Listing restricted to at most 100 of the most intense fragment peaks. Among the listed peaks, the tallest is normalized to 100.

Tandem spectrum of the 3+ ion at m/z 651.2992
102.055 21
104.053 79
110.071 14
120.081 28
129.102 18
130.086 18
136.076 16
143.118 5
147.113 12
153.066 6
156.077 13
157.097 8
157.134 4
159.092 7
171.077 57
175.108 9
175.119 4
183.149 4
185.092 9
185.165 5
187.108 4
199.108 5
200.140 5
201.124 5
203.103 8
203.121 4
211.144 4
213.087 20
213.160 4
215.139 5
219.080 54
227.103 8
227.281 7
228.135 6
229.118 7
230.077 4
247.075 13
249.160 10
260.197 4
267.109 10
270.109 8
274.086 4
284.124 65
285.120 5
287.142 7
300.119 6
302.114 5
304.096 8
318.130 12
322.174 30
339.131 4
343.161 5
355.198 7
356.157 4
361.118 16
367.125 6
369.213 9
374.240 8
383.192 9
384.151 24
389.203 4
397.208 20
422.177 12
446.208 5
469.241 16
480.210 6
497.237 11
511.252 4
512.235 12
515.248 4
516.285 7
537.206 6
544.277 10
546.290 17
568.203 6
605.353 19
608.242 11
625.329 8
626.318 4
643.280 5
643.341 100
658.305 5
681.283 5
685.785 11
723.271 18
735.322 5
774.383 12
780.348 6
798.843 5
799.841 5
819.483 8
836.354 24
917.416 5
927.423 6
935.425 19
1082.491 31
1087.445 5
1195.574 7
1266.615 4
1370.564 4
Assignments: 102.06 [immonium E] | 104.05 [immonium M] | 110.07 [immonium H] | 120.08 [immonium F] | 156.08 [y1+] | 219.08 [a2+] | 228.14 [int GGL] | 247.08 [b2+] | 267.11 [y2-H2O+] | 284.12 [int PDA] | 285.12 [y2+] | 304.10 [b3+] | 361.12 [b4+] | 383.19 [int GLPD] | 397.21 [int LPDA] | 422.18 [y3+] | 537.21 [y4+] | 544.28 [int PDALF] | 608.24 [y5+] | 643.34 [int PDALFV] | 723.27 [y6+] | 836.35 [y7+] | 917.42 [y8-H2O+] | 935.43 [y8+] | 1082.49 [y9+] | 1195.57 [y10+] | 1266.62 [y11+]
Candidate sequences:
* DMGGLPDALFVIDADHEH (0.99)
Chemical formula: C85H126N22O29S
Monoisotopic mass: 1950.8782 Da
Error: -1.2 ppm
Intensity explained: 49%
Backbone bonds with an ion: 14 of 17
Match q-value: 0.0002
Cleavage: one end was not made by the enzyme
Stretches of unproven order: D1-M2, L5-D7

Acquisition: Cleavage enzyme: trypsin. The peptide ions were fragmented by HCD.